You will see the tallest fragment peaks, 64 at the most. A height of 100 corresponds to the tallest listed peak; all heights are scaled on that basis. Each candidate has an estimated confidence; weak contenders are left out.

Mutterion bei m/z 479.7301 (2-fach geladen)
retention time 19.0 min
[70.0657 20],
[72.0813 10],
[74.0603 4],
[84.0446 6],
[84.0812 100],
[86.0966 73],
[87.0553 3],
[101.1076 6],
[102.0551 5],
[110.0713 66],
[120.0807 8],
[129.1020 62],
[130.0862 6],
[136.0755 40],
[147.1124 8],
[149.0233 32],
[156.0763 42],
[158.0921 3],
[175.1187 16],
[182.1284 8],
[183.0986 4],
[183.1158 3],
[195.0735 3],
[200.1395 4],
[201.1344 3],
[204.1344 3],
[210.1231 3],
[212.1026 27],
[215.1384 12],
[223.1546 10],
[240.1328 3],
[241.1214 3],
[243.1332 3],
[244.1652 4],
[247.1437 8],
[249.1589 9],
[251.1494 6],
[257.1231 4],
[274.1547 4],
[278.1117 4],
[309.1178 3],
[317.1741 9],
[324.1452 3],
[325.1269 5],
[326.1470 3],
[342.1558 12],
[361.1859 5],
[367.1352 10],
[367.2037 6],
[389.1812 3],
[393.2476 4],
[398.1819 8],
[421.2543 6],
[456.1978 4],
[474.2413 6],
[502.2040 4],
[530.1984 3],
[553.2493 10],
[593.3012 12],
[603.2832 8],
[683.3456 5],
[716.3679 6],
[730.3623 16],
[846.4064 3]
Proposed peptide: KYNPNWH
Confidence in the match: favoured, 65%
Observed mass: 957.446 Da
Ion assignments:
P immonium	70.0657
K-NH3 immonium	84.0812
N immonium	87.0553
a1	101.1076
H immonium	110.0713
Y immonium	136.0755
y1	156.0763
b4-H2O++	243.1332
b2-H2O	274.1547
y2-H2O	324.1452
internal-NPN	326.1470
y2	342.1558
b3-NH3	389.1812
internal-PNW	398.1819
y3	456.1978
y4	553.2493

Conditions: Source organism: Schistosoma mansoni. Conditions of this sample: material: male head; time: adult, 45 days after mouse infection; sex: male. enzyme=trypsin.